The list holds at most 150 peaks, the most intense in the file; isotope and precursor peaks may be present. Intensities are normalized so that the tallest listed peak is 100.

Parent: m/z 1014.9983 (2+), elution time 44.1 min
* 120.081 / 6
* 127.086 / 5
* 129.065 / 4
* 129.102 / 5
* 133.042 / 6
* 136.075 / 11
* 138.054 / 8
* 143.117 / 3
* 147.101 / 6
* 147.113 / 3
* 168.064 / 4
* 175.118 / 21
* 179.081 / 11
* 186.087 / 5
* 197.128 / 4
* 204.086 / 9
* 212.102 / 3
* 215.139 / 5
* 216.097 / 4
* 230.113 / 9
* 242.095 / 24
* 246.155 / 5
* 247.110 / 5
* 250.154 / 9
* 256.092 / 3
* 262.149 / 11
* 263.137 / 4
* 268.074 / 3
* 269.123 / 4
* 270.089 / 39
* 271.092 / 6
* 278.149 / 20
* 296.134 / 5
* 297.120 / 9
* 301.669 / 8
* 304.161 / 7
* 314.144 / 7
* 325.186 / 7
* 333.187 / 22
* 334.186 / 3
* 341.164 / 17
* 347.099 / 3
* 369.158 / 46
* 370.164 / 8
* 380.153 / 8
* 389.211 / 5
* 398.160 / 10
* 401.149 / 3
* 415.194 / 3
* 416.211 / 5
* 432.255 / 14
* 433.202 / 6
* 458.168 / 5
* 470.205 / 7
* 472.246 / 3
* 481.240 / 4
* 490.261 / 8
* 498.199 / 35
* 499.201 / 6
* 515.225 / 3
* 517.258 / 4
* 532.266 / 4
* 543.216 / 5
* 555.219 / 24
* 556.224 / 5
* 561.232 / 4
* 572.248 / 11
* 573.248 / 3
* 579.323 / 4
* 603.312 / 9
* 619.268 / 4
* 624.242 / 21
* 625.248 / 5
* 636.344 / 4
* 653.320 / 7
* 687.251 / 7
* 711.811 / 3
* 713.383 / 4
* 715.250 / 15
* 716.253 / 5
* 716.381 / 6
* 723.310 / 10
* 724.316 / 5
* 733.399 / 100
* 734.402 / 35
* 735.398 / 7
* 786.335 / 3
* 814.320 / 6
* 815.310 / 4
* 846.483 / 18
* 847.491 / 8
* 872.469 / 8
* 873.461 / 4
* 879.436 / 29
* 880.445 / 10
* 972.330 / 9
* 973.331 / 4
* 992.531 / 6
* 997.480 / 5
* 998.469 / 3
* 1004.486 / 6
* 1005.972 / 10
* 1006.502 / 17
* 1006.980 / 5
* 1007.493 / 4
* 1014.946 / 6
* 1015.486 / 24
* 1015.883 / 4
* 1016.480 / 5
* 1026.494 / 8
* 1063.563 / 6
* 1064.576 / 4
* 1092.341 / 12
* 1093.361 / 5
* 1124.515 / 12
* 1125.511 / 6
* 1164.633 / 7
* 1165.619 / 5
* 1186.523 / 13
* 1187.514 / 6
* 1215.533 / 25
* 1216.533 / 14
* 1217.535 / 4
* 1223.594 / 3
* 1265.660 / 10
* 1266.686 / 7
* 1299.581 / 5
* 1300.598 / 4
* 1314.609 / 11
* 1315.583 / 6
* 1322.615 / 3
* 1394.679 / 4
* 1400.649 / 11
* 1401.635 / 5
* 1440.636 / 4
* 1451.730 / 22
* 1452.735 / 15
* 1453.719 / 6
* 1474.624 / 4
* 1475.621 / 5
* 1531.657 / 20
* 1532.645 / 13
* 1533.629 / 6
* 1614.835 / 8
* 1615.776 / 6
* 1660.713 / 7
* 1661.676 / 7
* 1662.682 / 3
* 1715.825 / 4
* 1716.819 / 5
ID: QGQTYGETTAIYIAVEER
Estimated confidence: firm
Error: +1.0 ppm; Matched intensity: 18%; Protein: Polymeric immunoglobulin receptor (Pigr, O70570); Protein positions: 550-567; Neutral mass: 2027.982 Da
Ion assignments:
y7 879.436
y13 1451.730
y1 175.118
p-NH3++ 1006.502
y13 iso1 1452.735
immonium Y 136.075
y11 1265.660
b4-NH3 398.160
p-H2O++ 1005.972
y7 iso1 880.445
y5 603.312
b3-NH3 297.120
b3 314.144
y10 1164.633
y2 304.161
y9 1063.563
y6 716.381
y8 992.531
y3 433.202
b2 186.087
y15 iso1 1716.819
b3-H2O 296.134
y15 1715.825
y4 532.266
b5-NH3 561.232
b4 415.194

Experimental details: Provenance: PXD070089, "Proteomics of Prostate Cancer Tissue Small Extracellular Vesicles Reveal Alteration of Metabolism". The specimen is from Mus musculus. Conditions of this sample: material: prostate tissue small extracellular vesicles; extract: ultracentrifugation with iodixanol density cushion. Proteolysis was carried out with trypsin. Fragmentation was carried out by HCD, with Q Exactive HF as the instrument.